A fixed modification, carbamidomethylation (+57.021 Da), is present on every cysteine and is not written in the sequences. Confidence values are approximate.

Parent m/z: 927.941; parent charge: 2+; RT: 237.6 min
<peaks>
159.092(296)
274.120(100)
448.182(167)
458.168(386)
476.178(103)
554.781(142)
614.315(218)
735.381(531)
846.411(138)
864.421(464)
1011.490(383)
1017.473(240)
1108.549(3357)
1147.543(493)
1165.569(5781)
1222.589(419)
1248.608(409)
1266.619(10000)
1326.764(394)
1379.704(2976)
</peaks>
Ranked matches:
  DSSWITGPFECSILSR | probable
Modifications: only the fixed ones
Chemical formula: C81H123N21O27S
Theoretical neutral mass: 1853.8618 Da
Explained intensity: 95%
Backbone bonds with an ion: 7 of 15
Protein: EGF family domain-containing protein (BN1205_013540, A0A125YRE7)
Residues: 297-312
Taxon: Toxoplasma gondii
Measured neutral mass: 1853.867 Da
Order not shown by the fragments: D1-W4, C11-R16
What each peak is:
<peaks>
159.092(296) imm. W
274.120(100) int. SW
448.182(167) a4
458.168(386) b4-H2O
476.178(103) b4
554.781(142) y9(2+)
614.315(218) ?
735.381(531) y6
846.411(138) y7-H2O
864.421(464) y7
1011.490(383) y8
1017.473(240) ?
1108.549(3357) y9
1147.543(493) y10-H2O
1165.569(5781) y10
1222.589(419) ?
1248.608(409) y11-H2O
1266.619(10000) y11
1326.764(394) ?
1379.704(2976) y12
</peaks>

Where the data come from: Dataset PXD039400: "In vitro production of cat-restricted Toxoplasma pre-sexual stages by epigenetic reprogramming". Species listed for the study: Homo sapiens and Toxoplasma gondii RH. Conditions of this sample: strain: RH AP2XII-1 mAID / AP2XI-2 mAID; material: infected human foreskin fibroblast cells; genotype: AP2XII-1 and AP2XI-2 conditional double knockdown (auxin-inducible degron); treatment: indole-3-acetic acid (AP2 depletion); time: 48 h; medium: DMEM with 10% fetal bovine serum. Digest: trypsin. The data come from Q Exactive HF.